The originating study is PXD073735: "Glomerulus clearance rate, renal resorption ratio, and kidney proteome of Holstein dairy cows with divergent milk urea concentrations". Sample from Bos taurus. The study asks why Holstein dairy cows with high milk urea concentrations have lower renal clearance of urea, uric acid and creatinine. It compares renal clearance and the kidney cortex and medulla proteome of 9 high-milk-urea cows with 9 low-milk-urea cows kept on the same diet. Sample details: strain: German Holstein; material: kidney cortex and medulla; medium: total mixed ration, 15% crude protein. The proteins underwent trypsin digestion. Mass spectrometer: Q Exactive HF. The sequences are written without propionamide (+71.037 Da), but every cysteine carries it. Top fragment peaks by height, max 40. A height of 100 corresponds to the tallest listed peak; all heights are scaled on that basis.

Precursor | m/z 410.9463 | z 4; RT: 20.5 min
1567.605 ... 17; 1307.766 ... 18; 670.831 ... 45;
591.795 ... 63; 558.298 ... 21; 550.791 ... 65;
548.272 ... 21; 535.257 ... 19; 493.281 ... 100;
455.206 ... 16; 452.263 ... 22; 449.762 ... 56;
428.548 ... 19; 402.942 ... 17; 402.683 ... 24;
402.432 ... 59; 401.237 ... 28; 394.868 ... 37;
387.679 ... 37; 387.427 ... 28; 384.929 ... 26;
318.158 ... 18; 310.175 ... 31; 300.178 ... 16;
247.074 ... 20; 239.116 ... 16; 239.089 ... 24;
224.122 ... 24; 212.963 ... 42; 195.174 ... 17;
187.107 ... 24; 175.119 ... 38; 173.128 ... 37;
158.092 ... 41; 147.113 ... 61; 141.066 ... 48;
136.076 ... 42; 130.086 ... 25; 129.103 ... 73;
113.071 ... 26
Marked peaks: 147.113 [y1 +K], 310.175 [y2 +Y], 224.122 [y3++ +H], 548.272 [y4 +T], 318.158 [y5++ +S], 535.257 [y8++ +RYD], 591.795 [y9++ +I], 394.868 [y9+++], 428.548 [y10+++ +T], 670.831 [y11++ +G], 129.103 [y1-H2O], 130.086 [y1-NH3], 158.092 [a2], 136.076 [immonium Y]
Candidate sequences:
1. NADGTIRYDSTHYK (prob. 99%)
Modified residues: none | Molecular formula: C70H105N21O25 | Theoretical neutral mass: 1639.7590 Da | Backbone bonds with an ion: 9 of 13 | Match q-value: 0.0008 | From protein: Aldo-keto reductase family 1 member A1 (AKR1A1, Q3ZCJ2) | Neutral mass: 1639.756 Da